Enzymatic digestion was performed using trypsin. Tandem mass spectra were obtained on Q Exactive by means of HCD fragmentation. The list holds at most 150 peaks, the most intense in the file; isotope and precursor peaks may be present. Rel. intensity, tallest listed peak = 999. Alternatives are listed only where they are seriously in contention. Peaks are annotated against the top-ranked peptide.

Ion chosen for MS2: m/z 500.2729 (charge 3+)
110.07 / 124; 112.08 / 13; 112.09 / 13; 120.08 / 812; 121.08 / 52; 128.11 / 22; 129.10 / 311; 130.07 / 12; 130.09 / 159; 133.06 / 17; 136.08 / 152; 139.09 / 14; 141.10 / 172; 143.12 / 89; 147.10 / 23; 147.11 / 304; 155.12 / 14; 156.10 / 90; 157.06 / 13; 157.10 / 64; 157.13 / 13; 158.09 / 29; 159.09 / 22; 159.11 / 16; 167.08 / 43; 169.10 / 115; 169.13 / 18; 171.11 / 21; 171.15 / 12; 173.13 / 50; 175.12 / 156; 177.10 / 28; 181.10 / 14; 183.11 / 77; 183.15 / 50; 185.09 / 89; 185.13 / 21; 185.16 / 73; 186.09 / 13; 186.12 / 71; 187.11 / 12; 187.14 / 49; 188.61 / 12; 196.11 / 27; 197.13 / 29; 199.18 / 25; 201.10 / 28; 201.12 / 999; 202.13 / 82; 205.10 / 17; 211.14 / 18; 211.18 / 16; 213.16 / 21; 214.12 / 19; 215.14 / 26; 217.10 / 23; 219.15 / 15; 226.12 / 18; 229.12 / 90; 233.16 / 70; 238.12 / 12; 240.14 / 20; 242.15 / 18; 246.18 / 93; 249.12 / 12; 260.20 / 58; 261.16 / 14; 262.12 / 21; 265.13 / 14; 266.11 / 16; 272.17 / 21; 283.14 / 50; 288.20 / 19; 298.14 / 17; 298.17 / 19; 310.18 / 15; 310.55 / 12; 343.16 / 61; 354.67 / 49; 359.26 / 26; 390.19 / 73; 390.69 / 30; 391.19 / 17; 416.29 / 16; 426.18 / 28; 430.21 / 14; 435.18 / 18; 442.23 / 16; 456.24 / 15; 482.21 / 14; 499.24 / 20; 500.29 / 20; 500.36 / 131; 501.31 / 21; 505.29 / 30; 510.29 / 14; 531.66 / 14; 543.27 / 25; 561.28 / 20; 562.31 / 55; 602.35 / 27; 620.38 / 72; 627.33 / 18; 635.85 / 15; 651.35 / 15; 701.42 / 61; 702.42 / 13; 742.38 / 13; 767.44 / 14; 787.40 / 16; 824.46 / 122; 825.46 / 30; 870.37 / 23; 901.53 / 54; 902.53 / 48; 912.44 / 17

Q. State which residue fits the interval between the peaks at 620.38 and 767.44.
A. The gap is 147.06, which matches phenylalanine (F), residue mass 147.07.

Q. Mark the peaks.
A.
mz,ion
147.11,y(1) +K
246.18,y(2) +V
359.26,y(3) +L
416.29,y(4) +G
620.38,y(6) +GF
767.44,y(7) +F
824.46,y(8) +G
505.29,y(9)²⁺ +K(cam)
562.31,y(10)²⁺ +N
635.85,y(11)²⁺ +F
229.12,b(2) +DI
129.10,y(1)-H2O
130.09,y(1)-NH3
201.12,a(2)
143.12,int(GL-CO)
171.11,int(GL)
177.10,int(GF-CO)
185.16,int(LV-CO)
205.10,int(GF)
213.16,int(LV)
233.16,int(IF-CO)
261.16,int(IF)
262.12,int(FN)
120.08,imm(F)
121.08,imm(F) isotope
202.13,a(2) isotope
825.46,y(8) isotope

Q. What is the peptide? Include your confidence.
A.
* DIFNK(cam)GFGFGLVK	0.90